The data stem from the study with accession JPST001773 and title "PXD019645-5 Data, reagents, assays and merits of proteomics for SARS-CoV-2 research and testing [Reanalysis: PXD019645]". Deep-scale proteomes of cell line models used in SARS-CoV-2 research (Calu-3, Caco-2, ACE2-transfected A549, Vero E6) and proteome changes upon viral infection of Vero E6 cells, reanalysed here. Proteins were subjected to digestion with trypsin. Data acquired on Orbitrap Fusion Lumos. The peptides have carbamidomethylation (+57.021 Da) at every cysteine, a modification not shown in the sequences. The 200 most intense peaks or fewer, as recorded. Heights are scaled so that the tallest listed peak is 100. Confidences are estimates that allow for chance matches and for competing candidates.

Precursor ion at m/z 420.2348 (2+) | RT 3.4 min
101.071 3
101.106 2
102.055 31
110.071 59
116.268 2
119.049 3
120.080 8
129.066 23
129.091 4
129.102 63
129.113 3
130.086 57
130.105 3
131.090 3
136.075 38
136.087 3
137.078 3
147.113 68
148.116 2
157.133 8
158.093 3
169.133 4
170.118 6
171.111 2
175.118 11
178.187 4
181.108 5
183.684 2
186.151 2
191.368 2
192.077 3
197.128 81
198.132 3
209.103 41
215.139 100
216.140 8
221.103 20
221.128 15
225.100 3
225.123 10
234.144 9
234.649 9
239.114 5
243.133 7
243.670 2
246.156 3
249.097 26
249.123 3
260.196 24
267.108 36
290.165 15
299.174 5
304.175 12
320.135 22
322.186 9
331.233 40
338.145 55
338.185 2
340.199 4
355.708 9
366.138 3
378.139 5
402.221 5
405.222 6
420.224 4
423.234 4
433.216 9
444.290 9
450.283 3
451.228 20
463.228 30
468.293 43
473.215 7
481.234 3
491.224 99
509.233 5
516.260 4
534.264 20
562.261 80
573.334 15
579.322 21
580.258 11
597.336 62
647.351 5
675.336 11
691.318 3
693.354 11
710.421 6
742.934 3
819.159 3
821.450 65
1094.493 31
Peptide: EIEHALK (99%)
Modifications: none
Molecular formula: C37H62N10O12
Calculated monoisotopic mass: 838.4549 Da
Bonds covered: 6 of 6
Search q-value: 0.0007
Neutral mass: 838.455 Da
Stretches of unproven order: none
Ion assignments:
K immonium: 101.11
a1: 102.06
H immonium: 110.07
y1-H2O: 129.10
y1-NH3: 130.09
y1-H2O 13C: 130.11
y1-NH3 13C: 131.09
y1: 147.11
y1 13C: 148.12
int(HA-CO): 181.11
int(HA): 209.10
a2: 215.14
a2 13C: 216.14
b2-H2O: 225.12
y4++: 234.65
int(EH-CO): 239.11
b2: 243.13
int(EH-H2O): 249.10
y2: 260.20
int(EH): 267.11
y5-H2O++: 290.17
y5++: 299.17
int(EHA-H2O): 320.14
int(HAL): 322.19
y3: 331.23
int(EHA): 338.15
y6++: 355.71
y4-H2O: 450.28
int(IEHA): 451.23
y4: 468.29
b4-H2O: 491.22
b4: 509.23
b5-H2O: 562.26
y5-H2O: 579.32
y5: 597.34
b6-H2O: 675.34
b6: 693.35
y6: 710.42